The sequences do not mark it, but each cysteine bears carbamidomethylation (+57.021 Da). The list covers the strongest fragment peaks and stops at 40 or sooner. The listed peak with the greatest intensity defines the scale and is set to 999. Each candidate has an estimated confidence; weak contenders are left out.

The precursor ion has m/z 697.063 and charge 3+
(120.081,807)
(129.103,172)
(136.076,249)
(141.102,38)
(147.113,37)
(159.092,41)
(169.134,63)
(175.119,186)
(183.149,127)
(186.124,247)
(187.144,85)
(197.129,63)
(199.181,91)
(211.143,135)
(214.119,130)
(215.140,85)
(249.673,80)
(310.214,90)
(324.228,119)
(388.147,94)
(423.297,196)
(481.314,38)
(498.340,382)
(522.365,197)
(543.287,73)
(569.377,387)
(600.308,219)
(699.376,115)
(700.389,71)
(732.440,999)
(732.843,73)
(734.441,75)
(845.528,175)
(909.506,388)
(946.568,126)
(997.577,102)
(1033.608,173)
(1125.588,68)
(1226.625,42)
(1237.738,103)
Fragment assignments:
- 175.119: y1
- 498.340: y4
- 249.673: y4++
- 569.377: y5
- 732.440: y6
- 845.528: y7
- 946.568: y8
- 1033.608: y9
- 197.129: b2
- 310.214: b3
- 423.297: b4
- 522.365: b5
- 909.506: b9
- 481.314: y4-NH3
- 1125.588: b11-H2O
- 169.134: a2
- 183.149: int(PI-CO)
- 187.144: int(TL-CO)
- 211.143: int(PI)
- 215.140: int(TL)
- 324.228: int(PII)
- 388.147: int(TGND)
- 120.081: imm F
- 136.076: imm Y
Assignment: VPIIVTGNDFSTLYAPLIR
Estimated probability: 0.95
Runners-up: VPLIVTGNDFSTLYAPLIR (0.05)
Mass alone cannot separate the I and L versions.
Modifications: none
Formula: C98H157N23O27
Monoisotopic mass: 2088.1619 Da
Bond coverage: 12 of 18
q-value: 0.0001

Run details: Proteins were cut into peptides with trypsin. Instrument = Q Exactive.